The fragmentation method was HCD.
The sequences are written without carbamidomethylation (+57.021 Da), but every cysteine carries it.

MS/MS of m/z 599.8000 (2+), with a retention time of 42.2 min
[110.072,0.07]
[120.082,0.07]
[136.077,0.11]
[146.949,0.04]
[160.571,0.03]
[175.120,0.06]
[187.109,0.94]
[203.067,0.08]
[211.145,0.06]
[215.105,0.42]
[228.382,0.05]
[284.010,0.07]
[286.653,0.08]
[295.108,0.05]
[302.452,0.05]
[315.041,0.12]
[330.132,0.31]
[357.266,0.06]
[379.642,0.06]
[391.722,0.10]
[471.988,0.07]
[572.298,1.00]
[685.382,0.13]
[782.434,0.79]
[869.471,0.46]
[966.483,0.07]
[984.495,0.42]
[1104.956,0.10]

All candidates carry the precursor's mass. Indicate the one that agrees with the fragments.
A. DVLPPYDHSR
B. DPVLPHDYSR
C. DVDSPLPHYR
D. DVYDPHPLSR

Result: C, DVDSPLPHYR.

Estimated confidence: high, 99%
Explained peaks: immonium H at 110.072 | immonium Y at 136.077 | y1 at 175.120 | a2 at 187.109 | int DS at 203.067 | int PL at 211.145 | b2 at 215.105 | b3 at 330.132 | y6 2+ at 391.722 | y4 at 572.298 | y5 at 685.382 | y6 at 782.434 | y7 at 869.471 | y8-H2O at 966.483 | y8 at 984.495